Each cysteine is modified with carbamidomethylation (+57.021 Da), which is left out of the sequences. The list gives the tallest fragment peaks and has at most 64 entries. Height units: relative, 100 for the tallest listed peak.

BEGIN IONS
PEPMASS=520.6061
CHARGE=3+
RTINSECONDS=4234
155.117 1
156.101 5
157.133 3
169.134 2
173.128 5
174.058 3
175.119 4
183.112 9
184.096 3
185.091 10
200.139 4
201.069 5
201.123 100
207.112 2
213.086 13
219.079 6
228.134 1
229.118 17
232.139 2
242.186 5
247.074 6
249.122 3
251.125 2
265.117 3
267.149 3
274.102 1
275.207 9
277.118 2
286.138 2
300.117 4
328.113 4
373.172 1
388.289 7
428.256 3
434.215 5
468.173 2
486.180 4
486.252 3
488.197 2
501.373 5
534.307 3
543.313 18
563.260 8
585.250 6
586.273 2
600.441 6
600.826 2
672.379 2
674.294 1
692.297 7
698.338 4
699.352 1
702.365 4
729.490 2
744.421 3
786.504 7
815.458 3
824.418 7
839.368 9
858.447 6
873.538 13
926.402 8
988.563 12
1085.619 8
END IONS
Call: DLMDPDTGDVILKK
Estimated confidence: secure
Modified residues: none | Share of listed intensity explained: 63% | Bond coverage: 9 of 13 | Source protein: DNA-directed RNA polymerase subunit beta (rpoB, A0A0K2GAJ6)
Fragment matches: 185.09: int(DP-CO) | 201.12: a(2) | 213.09: int(DP) | 219.08: int(MD-CO) | 229.12: b(2) | 242.19: int(LK) | 247.07: int(MD) | 274.10: int(DTG) | 275.21: y(2) | 328.11: int(DPD) | 373.17: int(TGDV) | 388.29: y(3) | 486.18: int(PDTGD) | 501.37: y(4) | 534.31: y(10)-H2O²⁺ | 543.31: y(10)²⁺ | 585.25: int(PDTGDV) | 600.44: y(5) | 600.83: y(11)²⁺ | 698.34: b(13)-H2O²⁺ | 873.54: y(8) | 988.56: y(9) | 1085.62: y(10)

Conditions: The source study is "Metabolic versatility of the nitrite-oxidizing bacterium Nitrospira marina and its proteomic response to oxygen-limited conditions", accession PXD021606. Sampled organism(s): Nitrospira marina Nb-295. Protease: trypsin. Measurements were performed with Q Exactive as the instrument.